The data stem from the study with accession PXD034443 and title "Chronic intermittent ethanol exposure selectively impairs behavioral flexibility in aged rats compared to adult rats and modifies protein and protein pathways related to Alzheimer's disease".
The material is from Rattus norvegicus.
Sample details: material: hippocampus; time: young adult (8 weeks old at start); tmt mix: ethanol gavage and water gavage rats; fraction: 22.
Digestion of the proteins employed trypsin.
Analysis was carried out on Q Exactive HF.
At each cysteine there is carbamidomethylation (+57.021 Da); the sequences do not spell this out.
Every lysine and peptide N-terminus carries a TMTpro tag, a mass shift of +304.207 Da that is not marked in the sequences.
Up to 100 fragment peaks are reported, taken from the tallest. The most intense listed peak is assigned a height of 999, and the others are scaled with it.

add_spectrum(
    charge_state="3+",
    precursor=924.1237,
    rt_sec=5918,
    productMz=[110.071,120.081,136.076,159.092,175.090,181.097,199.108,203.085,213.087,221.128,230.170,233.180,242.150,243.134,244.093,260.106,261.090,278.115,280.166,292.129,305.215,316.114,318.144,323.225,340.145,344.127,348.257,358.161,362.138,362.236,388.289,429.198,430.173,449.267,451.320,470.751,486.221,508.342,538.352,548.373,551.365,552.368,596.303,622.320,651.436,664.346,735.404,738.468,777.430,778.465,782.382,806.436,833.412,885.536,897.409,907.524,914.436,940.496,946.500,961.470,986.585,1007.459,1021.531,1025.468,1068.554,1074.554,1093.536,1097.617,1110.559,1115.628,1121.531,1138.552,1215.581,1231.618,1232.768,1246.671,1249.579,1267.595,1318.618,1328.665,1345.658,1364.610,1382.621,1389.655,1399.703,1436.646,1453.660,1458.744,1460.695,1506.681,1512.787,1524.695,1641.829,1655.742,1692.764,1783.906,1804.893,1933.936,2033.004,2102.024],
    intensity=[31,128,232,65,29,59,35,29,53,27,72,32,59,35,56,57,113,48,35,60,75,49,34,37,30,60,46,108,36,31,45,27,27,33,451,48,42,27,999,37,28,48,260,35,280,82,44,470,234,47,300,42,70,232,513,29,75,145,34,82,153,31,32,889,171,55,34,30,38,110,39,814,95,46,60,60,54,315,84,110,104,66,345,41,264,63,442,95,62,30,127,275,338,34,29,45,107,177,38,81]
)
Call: GSM(ox)WDQLEDAAMETFSISK (prob. 99%)
Chemical formula: C108[13C]14H190N24[15N]4O40S2 | Calculated mass: 2769.3487 Da | Mass error: +0.2 ppm | Intensity explained: 69% | Observed mass: 2769.349 Da | Residues the ladder does not order: none
Fragment assignments: 120.081 F immonium, 159.092 W immonium, 175.090 internal AM-28, 203.085 internal AM, 242.150 internal QL, 243.134 internal LE, 244.093 internal DQ, 261.090 internal ME, 305.215 cleaved tag, 316.114 internal EDA, 344.127 internal MET-18, 358.161 internal LED, 362.138 internal MET, 362.236 b1, 429.198 internal LEDA, 430.173 internal WDQ, 449.267 b2, 451.320 y1, 486.221 internal DQLE, 538.352 y2, 596.303 b3, 651.436 y3, 738.468 y4, 782.382 b4, 833.412 b5-64, 885.536 y5, 897.409 b5, 961.470 b6-64, 986.585 y6, 1007.459 b6-18, 1025.468 b6, 1074.554 b7-64, 1097.617 y7-18, 1110.559 a7, 1115.628 y7, 1121.531 b7-17, 1138.552 b7, 1246.671 y8, 1249.579 b8-18, 1267.595 b8, 1318.618 b9-64, 1364.610 b9-18, 1382.621 b9, 1389.655 b10-64, 1453.660 b10, 1460.695 b11-64, 1506.681 b11-18, 1524.695 b11, 1655.742 b12